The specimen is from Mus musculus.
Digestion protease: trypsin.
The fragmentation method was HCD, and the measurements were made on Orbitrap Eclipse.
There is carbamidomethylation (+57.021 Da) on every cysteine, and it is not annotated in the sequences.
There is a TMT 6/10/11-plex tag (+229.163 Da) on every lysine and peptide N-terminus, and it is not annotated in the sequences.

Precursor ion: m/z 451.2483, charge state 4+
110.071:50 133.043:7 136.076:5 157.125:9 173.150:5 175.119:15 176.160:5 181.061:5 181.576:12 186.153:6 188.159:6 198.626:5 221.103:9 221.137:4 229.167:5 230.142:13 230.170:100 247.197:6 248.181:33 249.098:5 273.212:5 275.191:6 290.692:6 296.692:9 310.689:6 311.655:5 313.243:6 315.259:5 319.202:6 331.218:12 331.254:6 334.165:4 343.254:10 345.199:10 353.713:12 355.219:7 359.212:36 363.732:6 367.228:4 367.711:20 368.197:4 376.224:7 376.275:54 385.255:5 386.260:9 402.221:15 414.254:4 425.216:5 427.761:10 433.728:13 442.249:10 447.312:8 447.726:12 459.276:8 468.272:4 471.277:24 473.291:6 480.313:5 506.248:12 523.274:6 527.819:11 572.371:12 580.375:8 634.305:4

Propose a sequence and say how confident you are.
{"EM[Oxidation]QNLSQHGRK": "very high"}

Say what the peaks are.
230.170: intact tag, 376.275: y1, 110.071: immonium H, 359.212: b1, 471.277: y6^2, 331.218: a1, 506.248: b2, 572.371: y3-NH3, 527.819: y7^2, 442.249: b2-CH4SO, 427.761: y5^2, 355.219: y4-NH3^2, 363.732: y4^2, 634.305: b3

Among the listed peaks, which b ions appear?
b1, b2 and b3.

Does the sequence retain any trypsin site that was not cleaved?
Count: 1. Location: after R10.

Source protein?
Secretory carrier-associated membrane protein 1 (Scamp1, Q8K021), residues 107 to 117.